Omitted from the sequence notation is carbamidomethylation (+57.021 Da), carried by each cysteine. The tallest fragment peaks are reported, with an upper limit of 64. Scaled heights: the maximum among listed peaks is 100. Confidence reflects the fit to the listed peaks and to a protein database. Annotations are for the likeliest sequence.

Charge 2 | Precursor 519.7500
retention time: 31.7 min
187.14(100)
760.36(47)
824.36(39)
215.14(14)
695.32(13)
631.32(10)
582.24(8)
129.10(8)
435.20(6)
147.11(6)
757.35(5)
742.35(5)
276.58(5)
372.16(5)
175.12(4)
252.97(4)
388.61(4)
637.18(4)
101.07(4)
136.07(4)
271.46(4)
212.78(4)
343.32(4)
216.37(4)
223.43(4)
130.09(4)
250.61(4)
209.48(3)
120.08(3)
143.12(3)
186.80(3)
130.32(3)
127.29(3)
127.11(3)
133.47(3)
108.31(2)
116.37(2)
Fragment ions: 187.14 a2, 760.36 y6-CH4SO, 824.36 y6, 215.14 b2, 695.32 y5, 631.32 y5-CH4SO, 582.24 y4, 435.20 y3, 175.12 y1
Likeliest peptide: TIELM(+15.99)MER (95%); else TIELMM(+15.99)ER (5%)
PTMs: oxidation on M5
Theoretical neutral mass: 1037.4886 Da
Precursor mass error: -3.0 ppm
Matched intensity: 69%
Bond coverage: 5 of 7
Taxon: Flavobacterium johnsoniae
Neutral mass: 1037.485 Da
Order taken from the database: T1-I2, M6-E7

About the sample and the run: Sample organism: Flavobacterium johnsoniae UW101. The sample: strain: UW101; extract: SDS-PAGE gel bands, trypsin digest. Enzymatic digestion was performed using trypsin. Acquisition was done on Orbitrap Fusion Lumos.